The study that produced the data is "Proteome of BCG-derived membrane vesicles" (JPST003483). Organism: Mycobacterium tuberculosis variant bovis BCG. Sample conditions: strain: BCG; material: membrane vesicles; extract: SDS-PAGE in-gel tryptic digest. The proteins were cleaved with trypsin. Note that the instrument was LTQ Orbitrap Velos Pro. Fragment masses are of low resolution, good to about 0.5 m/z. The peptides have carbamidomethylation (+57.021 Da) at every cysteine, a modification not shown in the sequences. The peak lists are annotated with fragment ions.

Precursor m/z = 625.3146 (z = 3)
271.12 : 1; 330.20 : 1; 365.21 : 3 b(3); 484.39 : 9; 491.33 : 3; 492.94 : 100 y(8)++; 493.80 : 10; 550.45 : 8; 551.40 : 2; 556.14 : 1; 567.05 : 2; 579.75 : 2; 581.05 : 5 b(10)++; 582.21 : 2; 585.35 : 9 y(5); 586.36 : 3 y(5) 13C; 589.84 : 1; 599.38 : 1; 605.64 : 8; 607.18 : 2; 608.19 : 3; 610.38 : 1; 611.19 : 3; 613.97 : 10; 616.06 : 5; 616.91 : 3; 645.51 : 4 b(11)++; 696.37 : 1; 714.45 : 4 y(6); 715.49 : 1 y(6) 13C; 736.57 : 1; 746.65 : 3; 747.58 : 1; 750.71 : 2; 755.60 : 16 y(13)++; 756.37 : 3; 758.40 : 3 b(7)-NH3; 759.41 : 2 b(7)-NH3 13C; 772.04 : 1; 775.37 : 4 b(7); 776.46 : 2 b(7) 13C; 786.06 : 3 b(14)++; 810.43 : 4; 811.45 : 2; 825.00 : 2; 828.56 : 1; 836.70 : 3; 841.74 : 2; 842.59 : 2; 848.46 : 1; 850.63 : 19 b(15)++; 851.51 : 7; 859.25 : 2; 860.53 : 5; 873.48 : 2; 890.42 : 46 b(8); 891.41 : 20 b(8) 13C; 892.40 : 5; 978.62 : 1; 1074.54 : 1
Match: HARPPSEDNREPIAER
Estimated probability: 0.99
Elemental formula: C77H124N28O27 | Explained intensity: 65% | Bond coverage: 7 of 15